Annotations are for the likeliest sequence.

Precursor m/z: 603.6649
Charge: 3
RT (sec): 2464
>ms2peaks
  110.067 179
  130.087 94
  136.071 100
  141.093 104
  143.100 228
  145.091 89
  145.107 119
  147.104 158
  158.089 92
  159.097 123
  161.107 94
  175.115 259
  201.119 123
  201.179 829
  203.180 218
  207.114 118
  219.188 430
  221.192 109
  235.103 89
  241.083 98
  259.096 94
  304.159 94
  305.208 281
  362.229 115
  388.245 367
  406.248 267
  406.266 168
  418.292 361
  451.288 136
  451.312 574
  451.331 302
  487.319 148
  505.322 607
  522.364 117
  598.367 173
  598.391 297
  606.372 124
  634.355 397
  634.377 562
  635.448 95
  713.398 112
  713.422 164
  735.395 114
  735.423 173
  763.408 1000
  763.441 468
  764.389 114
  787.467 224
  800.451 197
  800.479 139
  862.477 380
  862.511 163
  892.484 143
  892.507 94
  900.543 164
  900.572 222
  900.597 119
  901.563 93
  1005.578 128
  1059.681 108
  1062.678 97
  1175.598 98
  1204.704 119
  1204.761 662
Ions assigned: 406.266 (b1) | 451.312 (y1) | 487.319 (b2-18) | 505.322 (b2) | 598.391 (y2) | 606.372 (a3) | 634.377 (b3) | 713.422 (y3) | 735.423 (a4) | 763.408 (b4) | 800.451 (y4) | 862.477 (b5)
Assignment: (+304.21)-TVEEVFSDFK(+304.21)
Estimated probability: 0.99
Modifications: an iTRAQ 8-plex tag on the N-terminus and an iTRAQ 8-plex tag on K10 | Theoretical neutral mass: 1807.9817 Da | Error: -4.9 ppm | Neutral mass: 1807.973 Da | Stretches of unproven order: none

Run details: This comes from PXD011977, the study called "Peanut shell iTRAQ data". Source organism: Arachis hypogaea. Conditions of this sample: run type: fraction series; material: shell; extract: high-pH reversed-phase peptide fraction; itraq channels: mixed treatment conditions. Digestion was done with trypsin. Acquired on TripleTOF 5600.